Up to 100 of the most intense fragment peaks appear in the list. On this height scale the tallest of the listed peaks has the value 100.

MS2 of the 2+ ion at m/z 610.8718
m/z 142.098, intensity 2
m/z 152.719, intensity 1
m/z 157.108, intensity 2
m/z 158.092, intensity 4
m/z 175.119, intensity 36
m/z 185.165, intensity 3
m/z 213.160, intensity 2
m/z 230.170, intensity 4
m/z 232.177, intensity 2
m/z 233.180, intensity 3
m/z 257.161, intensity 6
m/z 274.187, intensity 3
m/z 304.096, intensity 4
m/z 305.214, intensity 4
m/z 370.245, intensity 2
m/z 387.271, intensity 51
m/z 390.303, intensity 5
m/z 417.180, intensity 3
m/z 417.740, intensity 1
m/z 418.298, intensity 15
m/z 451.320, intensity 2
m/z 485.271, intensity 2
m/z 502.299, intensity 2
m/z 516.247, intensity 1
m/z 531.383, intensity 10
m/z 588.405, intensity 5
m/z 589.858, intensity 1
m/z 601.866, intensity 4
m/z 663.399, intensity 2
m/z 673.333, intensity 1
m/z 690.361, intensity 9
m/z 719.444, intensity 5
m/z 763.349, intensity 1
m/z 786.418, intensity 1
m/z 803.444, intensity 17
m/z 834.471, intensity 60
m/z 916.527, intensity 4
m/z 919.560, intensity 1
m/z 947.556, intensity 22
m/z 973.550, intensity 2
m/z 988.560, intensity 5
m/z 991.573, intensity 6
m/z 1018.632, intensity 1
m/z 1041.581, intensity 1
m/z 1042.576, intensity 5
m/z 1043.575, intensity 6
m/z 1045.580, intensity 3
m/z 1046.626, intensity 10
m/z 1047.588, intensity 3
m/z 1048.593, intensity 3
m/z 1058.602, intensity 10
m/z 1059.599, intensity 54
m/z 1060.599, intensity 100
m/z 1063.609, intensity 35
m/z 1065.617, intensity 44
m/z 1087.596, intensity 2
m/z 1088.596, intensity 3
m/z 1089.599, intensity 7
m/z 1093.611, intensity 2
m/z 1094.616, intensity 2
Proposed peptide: (+304.21)-LLGMDLVR
Conf.: high
Modifications: a TMTpro tag on the N-terminus | Monoisotopic mass: 1219.7283 Da | Precursor error: +0.6 ppm | Backbone bonds with an ion: 7 of 7 | Observed mass: 1219.729 Da | Residues the ladder does not order: none
Peaks accounted for:
| m/z | ion |
|---|---|
| 834.471 | b5 |
| 387.271 | y3 |
| 175.119 | y1 |
| 947.556 | b6 |
| 803.444 | y7 |
| 418.298 | b1 |
| 1046.626 | b7 |
| 531.383 | b2 |
| 690.361 | y6 |
| 257.161 | y2-NH3 |
| 719.444 | b4 |
| 588.405 | b3 |
| 390.303 | a1 |
| 158.092 | y1-NH3 |
| 601.866 | p-H2O 2+ |
| 305.214 | cleaved tag |
| 304.096 | internal-GMD |
| 417.180 | internal-LGMD |
| 185.165 | internal-LV-CO |
| 274.187 | y2 |
| 370.245 | y3-NH3 |
| 502.299 | y4 |
| 485.271 | y4-NH3 |
| 157.108 | y1-H2O |
| 213.160 | internal-LV |
| 919.560 | a6 |
| 1018.632 | a7 |
| 786.418 | y7-NH3 |
| 673.333 | y6-NH3 |

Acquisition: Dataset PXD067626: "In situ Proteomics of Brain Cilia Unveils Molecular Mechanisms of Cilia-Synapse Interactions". The sample analysed here came from Mus musculus. Sample details: extract: streptavidin-enriched biotinylated proteins; fraction: fraction 9. Proteins were proteolysed with trypsin. Note that fragmentation was by HCD.